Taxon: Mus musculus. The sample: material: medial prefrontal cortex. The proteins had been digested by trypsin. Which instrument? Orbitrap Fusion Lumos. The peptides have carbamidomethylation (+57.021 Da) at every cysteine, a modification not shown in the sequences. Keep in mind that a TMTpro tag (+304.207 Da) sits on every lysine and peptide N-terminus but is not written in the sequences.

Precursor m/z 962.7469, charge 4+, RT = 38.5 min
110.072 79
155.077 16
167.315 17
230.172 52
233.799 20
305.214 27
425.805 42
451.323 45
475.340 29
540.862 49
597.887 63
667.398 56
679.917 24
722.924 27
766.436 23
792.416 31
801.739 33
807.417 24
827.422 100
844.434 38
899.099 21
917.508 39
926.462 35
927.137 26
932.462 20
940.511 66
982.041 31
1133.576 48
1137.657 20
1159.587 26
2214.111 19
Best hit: KLVMNYSSSSQEMGDHQYTIICSEK
Probability: 99%
Close rivals: none
Modifications: only the fixed ones; Monoisotopic mass: 3846.9412 Da; Matched intensity: 71%; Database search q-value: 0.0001; From protein: Syntaxin-binding protein 5-like (Stxbp5l, Q5DQR4); Position in protein: 931-955; Neutral mass: 3846.958 Da; Stretches of unproven order: K1-L2, Y6-S7, S9-Q11, M13-D15, Y18-T19, S23-E24
Fragment assignments: 110.072 imm. H; 305.214 cleaved tag; 425.805 b_2++; 451.323 y_1; 475.340 b_3++; 540.862 b_4++; 597.887 b_5++; 667.398 y_3; 722.924 b_7++; 766.436 b_8++; 801.739 b_16+++; 827.422 y_4; 844.434 b_17+++; 917.508 b_11++; 932.462 b_19+++; 940.511 y_5; 982.041 b_12++; 1133.576 b_15++